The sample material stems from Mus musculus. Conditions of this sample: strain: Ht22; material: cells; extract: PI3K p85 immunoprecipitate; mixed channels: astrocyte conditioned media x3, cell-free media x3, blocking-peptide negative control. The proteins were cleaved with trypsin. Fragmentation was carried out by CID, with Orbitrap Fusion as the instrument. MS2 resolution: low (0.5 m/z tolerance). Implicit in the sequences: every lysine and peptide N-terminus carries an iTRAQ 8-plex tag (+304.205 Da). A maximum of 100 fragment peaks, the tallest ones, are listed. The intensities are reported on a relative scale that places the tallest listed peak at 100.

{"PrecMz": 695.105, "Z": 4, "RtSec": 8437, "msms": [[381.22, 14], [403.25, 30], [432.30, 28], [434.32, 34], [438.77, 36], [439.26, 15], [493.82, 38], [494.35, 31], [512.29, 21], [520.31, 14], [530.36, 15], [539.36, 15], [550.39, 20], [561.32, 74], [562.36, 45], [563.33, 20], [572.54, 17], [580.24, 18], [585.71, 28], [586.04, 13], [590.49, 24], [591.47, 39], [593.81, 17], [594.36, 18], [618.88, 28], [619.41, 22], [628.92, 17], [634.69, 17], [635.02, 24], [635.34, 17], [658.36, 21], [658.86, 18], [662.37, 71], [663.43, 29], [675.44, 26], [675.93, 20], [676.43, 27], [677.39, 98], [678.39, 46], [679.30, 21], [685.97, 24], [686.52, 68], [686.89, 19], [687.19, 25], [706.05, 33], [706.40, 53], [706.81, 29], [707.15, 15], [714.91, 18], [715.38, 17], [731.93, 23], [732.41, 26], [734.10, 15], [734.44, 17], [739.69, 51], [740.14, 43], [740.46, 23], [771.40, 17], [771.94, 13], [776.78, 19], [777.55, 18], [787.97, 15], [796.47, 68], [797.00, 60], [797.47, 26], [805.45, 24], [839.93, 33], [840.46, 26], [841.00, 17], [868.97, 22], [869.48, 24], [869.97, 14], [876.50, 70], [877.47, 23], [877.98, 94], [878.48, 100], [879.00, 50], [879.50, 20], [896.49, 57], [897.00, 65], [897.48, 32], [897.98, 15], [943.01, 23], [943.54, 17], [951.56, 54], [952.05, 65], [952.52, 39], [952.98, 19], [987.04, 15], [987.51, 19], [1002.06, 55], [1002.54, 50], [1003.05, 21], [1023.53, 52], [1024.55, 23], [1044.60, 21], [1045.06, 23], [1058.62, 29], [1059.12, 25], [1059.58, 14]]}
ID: EQQN[Deamidated]AFYEILHLPNLTEEQR (confidence 50%); or EQQ[Deamidated]NAFYEILHLPNLTEEQR (confidence 30%); or EQ[Deamidated]QNAFYEILHLPNLTEEQR (confidence 20%)
These differ only in where the modification sits.
Source protein: Immunoglobulin G-binding protein A (spa, P38507)
Position in protein: 277-296
Taxon: Staphylococcus aureus
Annotation (first sequence): 877.98 = y14²⁺ | 561.32 = y4 | 662.37 = y5 | 876.50 = b5 | 796.47 = y13²⁺ | 896.49 = b12²⁺ | 1002.06 = b14²⁺ | 951.56 = y15²⁺ | 1023.53 = b6 | 739.69 = y18³⁺ | 434.32 = b1 | 839.93 = b11²⁺ | 1058.62 = b15²⁺ | 663.43 = y5 13C | 618.88 = y10²⁺ | 432.30 = y3 | 675.44 = y11²⁺ | 805.45 = b4 | 877.47 = b5 13C | 731.93 = y12²⁺ | 1024.55 = b6 13C | 1044.60 = y17²⁺ | 771.40 = b10²⁺ | 987.04 = y16²⁺